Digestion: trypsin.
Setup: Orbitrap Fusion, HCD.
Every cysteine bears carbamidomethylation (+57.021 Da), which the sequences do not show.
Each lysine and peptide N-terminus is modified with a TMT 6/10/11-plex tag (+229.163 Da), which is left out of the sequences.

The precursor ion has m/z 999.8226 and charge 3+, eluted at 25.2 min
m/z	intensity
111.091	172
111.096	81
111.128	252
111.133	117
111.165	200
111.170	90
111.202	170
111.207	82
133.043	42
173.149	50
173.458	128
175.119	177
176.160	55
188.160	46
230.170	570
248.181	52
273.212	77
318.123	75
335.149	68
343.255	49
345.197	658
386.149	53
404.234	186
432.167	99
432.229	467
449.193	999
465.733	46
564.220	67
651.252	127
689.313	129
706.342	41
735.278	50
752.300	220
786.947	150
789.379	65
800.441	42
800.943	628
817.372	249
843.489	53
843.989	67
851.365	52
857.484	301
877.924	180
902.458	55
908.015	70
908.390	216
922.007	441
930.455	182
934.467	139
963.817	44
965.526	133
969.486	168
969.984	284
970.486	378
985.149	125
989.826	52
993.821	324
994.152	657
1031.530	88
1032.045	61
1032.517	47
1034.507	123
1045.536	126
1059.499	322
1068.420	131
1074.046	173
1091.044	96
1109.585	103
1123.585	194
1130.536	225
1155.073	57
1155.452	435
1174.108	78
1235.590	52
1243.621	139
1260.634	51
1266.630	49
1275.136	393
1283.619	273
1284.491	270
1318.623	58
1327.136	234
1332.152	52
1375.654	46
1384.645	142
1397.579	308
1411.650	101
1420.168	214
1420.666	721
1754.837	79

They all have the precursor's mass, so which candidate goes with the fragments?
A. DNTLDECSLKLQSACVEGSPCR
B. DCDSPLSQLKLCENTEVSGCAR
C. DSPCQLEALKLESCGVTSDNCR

Candidate C. Count of matched b and y ions: 6 for A, 3 for B and 39 for C.

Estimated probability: 99%
Annotation: 449.19 y3 | 345.20 b1 | 994.15 precursor-NH3³⁺ | 800.94 b10²⁺ | 230.17 whole tag | 432.23 b2 | 922.01 b12²⁺ | 1155.45 y10 | 1275.14 b19²⁺ | 970.49 y15²⁺ 13C | 993.82 precursor-H2O³⁺ | 1059.50 b7 | 1397.58 y12 | 857.48 b11²⁺ | 969.98 y15²⁺ | 1283.62 y20²⁺ | 1284.49 y11 | 817.37 b5 | 1327.14 y21²⁺ | 1130.54 b8 | 752.30 y6 | 908.39 y8 | 1123.59 b16²⁺ | 404.23 a2 | 930.46 b6 | 877.92 y13²⁺ | 175.12 y1 | 1074.05 b15²⁺ | 934.47 y14²⁺ | 1243.62 b9 | 965.53 b13²⁺ | 1068.42 y9 | 689.31 b4 | 651.25 y5 | 1045.54 b14²⁺ | 1034.51 y16²⁺ | 432.17 y3-NH3 | 1091.04 y17²⁺ | 1754.84 y13 | 1174.11 b17²⁺ | 318.12 y2-NH3 | 335.15 y2 | 564.22 y4 | 789.38 a5 | 1318.62 y21-NH3²⁺ | 1155.07 y18²⁺ | 902.46 a6 | 386.15 internal PCQ | 851.37 y7 | 1332.15 b20²⁺ | 735.28 y6-NH3 | 1266.63 b19-NH3²⁺ | 133.04 imm. C(cam)